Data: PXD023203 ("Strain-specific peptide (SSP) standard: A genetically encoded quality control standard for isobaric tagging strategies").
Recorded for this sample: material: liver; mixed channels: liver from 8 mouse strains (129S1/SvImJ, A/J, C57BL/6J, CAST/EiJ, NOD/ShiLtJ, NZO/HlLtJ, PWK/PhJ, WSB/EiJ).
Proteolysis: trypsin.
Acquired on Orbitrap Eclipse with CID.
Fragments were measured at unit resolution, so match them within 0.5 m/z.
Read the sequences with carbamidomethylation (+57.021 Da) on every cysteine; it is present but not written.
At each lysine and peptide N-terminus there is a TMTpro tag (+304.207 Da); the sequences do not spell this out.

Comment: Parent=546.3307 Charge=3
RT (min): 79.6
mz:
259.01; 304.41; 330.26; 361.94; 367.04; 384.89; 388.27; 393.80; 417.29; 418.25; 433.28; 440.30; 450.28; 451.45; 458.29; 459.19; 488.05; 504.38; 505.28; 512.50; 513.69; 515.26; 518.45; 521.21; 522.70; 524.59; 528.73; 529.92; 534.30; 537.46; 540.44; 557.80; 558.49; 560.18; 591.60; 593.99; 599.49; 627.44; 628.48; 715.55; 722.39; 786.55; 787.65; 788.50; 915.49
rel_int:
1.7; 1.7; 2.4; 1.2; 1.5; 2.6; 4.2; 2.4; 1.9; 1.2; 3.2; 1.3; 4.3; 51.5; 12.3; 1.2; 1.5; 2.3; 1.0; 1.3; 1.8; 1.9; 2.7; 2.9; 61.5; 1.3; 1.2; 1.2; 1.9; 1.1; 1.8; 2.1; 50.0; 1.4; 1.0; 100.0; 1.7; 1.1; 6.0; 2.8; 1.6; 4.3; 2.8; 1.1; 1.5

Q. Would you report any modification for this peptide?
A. Negative.

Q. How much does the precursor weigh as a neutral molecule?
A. 1635.970 Da, the result of (m/z minus 1.00728) times 3.

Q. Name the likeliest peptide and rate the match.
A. PLLSAEEAAK
Probability correct: 0.99
Other possibilities: none in contention

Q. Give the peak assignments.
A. 593.99 -> b9++, 522.70 -> b7++, 451.45 -> y1, 558.49 -> b8++, 458.29 -> b6++, 628.48 -> b3, 786.55 -> b5, 433.28 -> y1-H2O, 787.65 -> b5 isotope, 715.55 -> b4, 384.89 -> b5-H2O++, 393.80 -> b5++, 504.38 -> y2-H2O, 505.28 -> y2-H2O isotope

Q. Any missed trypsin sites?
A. None.

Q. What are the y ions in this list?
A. y1.

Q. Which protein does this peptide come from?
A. Staphylococcal nuclease domain-containing protein 1 (Snd1, Q78PY7), residues 642 to 651.

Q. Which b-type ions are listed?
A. b3, b4, b5, b6, b7, b8 and b9.